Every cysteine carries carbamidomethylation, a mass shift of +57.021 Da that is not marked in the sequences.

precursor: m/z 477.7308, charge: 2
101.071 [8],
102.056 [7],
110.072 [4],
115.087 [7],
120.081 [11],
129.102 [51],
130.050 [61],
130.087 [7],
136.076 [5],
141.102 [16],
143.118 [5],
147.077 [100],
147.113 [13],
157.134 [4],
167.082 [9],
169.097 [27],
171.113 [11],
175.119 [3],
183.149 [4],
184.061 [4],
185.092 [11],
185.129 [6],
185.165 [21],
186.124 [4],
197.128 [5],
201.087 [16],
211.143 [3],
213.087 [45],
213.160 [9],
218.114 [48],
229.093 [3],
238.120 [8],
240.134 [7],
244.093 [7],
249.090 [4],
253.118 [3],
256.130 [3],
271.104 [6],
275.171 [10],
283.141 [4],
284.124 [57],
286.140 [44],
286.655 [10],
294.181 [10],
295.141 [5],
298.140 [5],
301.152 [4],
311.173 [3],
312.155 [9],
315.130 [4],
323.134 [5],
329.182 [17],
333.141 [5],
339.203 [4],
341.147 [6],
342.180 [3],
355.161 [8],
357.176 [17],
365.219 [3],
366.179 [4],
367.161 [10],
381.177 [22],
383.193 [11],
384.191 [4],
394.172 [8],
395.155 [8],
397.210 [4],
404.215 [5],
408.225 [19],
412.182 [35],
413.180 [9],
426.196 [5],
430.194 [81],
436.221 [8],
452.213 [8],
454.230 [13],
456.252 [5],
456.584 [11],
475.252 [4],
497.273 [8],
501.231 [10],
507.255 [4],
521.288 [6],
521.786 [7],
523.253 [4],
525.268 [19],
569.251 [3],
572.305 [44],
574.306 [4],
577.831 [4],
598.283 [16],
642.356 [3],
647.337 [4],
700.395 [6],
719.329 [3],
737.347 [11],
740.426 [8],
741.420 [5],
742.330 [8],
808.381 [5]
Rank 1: IGDAPAPDAQ (confidence 99%)
PTMs: none; Elemental formula: C40H63N11O16; Error: +1.7 ppm; Bond coverage: 8 of 9; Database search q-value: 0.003; Taxon: Burkholderia thailandensis; Neutral mass: 953.447 Da; Cleavage: one end was not made by the enzyme; Stretches of unproven order: I1-G2
Peaks accounted for: 147.077 -> y1 | 430.194 -> y4 | 130.050 -> y1-NH3 | 284.124 -> int. DAP | 218.114 -> y2 | 213.087 -> int. PD | 286.140 -> b3 | 412.182 -> y4-H2O | 169.097 -> int. AP | 381.177 -> int. PAPD | 525.268 -> b6 | 357.176 -> b4 | 329.182 -> a4 | 201.087 -> y2-NH3 | 141.102 -> int. AP-CO | 598.283 -> y6 | 454.230 -> b5 | 171.113 -> b2 | 737.347 -> b8 | 185.092 -> int. PD-CO | 501.231 -> y5 | 436.221 -> b5-H2O | 101.071 -> imm(Q) | 497.273 -> a6 | 452.213 -> int. PAPDA | 355.161 -> int. DAPA | 240.134 -> int. APA | 244.093 -> int. GDA | 341.147 -> int. GDAP | 143.118 -> a2 | 333.141 -> y3 | 808.381 -> b9 | 507.255 -> b6-H2O | 315.130 -> y3-H2O

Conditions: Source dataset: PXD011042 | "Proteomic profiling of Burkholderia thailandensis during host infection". The study's record names Homo sapiens and Burkholderia thailandensis. The study applies BONCAT labelling (azidonorleucine incorporated through an engineered methionyl-tRNA synthetase, then biotin click chemistry and streptavidin enrichment) to Burkholderia thailandensis. It profiles the bacterial proteome during infection of A549 human lung epithelial cells and compares it with bacterial monoculture in LB. Input lysates and enriched eluates were analysed, with three biological replicates per condition for the quantitative comparison. Recorded for this sample: extract: total lysate (input); fraction: gel band 9. Peptides were generated by digestion with trypsin. Acquisition was done on Q Exactive.